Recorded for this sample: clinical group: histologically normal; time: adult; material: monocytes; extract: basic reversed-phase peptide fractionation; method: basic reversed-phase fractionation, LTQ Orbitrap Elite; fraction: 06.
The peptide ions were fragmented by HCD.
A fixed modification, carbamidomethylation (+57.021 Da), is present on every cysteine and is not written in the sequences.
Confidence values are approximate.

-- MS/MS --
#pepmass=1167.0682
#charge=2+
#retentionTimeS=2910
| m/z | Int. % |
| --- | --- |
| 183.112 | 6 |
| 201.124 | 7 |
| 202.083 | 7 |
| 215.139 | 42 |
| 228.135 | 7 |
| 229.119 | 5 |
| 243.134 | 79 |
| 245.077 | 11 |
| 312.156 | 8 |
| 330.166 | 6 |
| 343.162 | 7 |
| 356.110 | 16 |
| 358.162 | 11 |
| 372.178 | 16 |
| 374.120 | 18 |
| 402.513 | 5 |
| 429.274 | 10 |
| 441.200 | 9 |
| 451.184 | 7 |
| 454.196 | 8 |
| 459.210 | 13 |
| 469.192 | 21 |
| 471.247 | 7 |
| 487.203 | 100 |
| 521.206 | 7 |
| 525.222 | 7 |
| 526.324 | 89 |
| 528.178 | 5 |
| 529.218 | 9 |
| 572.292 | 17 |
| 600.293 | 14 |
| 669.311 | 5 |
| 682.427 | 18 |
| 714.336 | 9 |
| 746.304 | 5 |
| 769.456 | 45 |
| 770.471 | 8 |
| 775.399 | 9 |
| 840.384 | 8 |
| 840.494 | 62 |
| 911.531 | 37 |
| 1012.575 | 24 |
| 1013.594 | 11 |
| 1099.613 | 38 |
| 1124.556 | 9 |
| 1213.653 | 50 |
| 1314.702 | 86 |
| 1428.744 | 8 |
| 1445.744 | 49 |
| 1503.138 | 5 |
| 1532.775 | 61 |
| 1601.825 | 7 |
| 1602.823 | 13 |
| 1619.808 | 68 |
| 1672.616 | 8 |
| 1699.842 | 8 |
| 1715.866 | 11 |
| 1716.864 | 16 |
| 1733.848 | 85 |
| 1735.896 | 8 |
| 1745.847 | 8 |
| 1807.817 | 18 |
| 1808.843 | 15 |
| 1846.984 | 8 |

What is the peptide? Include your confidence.
1. LEEDINSSMTNSTAASRPPVTL - near certain

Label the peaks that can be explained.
{"429.274": "y4", "526.324": "y5", "682.427": "y6", "769.456": "y7", "840.494": "y8", "911.531": "y9", "1012.575": "y10", "1099.613": "y11", "1213.653": "y12", "1314.702": "y13", "1445.744": "y14", "1532.775": "y15", "1619.808": "y16", "1733.848": "y17", "243.134": "b2", "372.178": "b3", "487.203": "b4", "600.293": "b5", "714.336": "b6", "1807.817": "b17", "469.192": "b4-H2O", "215.139": "a2", "459.210": "a4", "572.292": "a5", "183.112": "int. VT-H2O", "201.124": "int. VT", "202.083": "int. NS", "228.135": "int. IN", "229.119": "int. DI", "245.077": "int. ED", "343.162": "int. DIN", "356.110": "int. EED-H2O", "358.162": "int. EDI", "374.120": "int. EED"}

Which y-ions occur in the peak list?
y4, y5, y6, y7, y8, y9, y10, y11, y12, y13, y14, y15, y16 and y17.

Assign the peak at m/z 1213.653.
The peak at m/z 1213.653 belongs to y12, i.e. the last 12 residues (NSTAASRPPVTL), charge 1+.

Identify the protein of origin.
Poly(rC)-binding protein 1 (PCBP1, Q15365), residues 79 to 100.